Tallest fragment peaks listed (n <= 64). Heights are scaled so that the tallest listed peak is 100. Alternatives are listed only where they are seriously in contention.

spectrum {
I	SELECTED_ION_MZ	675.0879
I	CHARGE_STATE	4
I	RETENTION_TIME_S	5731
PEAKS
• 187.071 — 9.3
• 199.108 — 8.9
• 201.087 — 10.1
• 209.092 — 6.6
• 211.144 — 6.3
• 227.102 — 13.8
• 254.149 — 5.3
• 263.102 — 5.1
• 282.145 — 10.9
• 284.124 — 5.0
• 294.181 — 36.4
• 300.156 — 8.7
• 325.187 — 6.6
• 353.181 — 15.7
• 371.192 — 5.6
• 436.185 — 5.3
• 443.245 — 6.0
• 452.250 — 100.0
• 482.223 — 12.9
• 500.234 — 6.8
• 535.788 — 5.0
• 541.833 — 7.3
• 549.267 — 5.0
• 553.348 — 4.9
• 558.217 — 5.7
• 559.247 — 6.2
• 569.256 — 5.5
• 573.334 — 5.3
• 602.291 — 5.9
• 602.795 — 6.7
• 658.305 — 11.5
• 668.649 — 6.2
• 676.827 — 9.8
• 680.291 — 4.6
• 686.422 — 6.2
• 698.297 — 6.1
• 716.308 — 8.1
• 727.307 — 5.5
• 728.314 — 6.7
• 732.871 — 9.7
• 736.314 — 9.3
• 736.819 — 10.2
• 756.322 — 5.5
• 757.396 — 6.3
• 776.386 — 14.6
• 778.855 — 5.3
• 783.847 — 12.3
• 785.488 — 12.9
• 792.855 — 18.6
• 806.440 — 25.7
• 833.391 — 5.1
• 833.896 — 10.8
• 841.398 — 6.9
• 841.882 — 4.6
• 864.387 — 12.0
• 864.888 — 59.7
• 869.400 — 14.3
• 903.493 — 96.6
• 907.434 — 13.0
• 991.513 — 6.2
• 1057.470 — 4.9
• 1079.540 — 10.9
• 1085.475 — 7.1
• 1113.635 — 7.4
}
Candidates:
1. EGLAESEPM[Oxidation]IC[Carbamidomethyl]HTLPLPEGFQVVK (90%)
Formula: C119H189N29O38S2 | Bonds covered: 9 of 23 | Source protein: Transcriptional repressor CTCF (CTCF, P49711) | Taxon: Homo sapiens | Neutral mass: 2696.322 Da
Explained peaks: 806.44 (y7) | 903.49 (y8) | 452.25 (y8 2+) | 1113.64 (y10) | 991.51 (y17 2+) | 776.39 (y20 3+) | 187.07 (b2) | 300.16 (b3) | 371.19 (b4) | 500.23 (b5) | 716.31 (b7) | 736.31 (b13 2+) | 792.86 (b14 2+) | 443.25 (y8-H2O 2+) | 282.15 (b3-H2O) | 353.18 (b4-H2O) | 482.22 (b5-H2O) | 569.26 (b6-H2O) | 698.30 (b7-H2O) | 727.31 (b13-H2O 2+) | 783.85 (b14-H2O 2+) | 199.11 (int(EP-CO)) | 201.09 (int(AE)) | 209.09 (int(EP-H2O)) | 211.14 (int(LP)) | 227.10 (int(EP)) | 284.12 (int(PEG)) | 558.22 (int(M[Oxidation]IC[Carbamidomethyl]H)) | 559.25 (int(PEGFQ)) | 736.82 (b13 2+ M+1)

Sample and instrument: The material is from Homo sapiens. Sample details: strain: U2OS; treatment: hydroxyurea; time: 2 h; extract: His10-SUMO-2 conjugate purification (denaturing). Cleaved with trypsin. Fragmented by HCD.